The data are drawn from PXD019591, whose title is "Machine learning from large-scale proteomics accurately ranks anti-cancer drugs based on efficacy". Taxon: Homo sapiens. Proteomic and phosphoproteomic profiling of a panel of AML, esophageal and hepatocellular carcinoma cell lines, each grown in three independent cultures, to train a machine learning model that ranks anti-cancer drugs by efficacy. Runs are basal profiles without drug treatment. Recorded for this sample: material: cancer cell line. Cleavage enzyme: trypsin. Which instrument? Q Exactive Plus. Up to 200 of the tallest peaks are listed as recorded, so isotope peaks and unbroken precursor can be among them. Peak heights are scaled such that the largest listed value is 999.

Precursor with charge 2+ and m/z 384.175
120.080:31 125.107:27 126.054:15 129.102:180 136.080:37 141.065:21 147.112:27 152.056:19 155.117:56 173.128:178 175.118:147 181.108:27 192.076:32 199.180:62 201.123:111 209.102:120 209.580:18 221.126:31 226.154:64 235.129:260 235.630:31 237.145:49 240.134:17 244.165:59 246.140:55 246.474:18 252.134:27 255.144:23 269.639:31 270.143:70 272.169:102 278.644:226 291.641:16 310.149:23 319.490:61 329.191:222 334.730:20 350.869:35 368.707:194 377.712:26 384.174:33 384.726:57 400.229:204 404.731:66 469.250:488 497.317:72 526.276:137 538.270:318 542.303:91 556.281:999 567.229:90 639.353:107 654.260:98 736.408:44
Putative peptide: LSS(+79.97)AGPR
Confidence in the match: 99%
Alternative assignments: none close
Elemental formula: C28H51N10O13P
Share of listed intensity explained: 59%
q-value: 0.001
Protein's organism: Homo sapiens
Identified fragments:
mz,ion
556.281,y6-H3PO4+
469.250,y5-H3PO4+
235.129,y5-H3PO4++
278.644,y6-H3PO4++
329.191,y3+
400.229,y4+
173.128,a2+
175.118,y1+
201.123,b2+
272.169,y2+
654.260,y6+
567.229,y5+
270.143,b3-H3PO4+
384.174,precursor++
235.630,y5-H3PO4++ isotope
255.144,y2-NH3+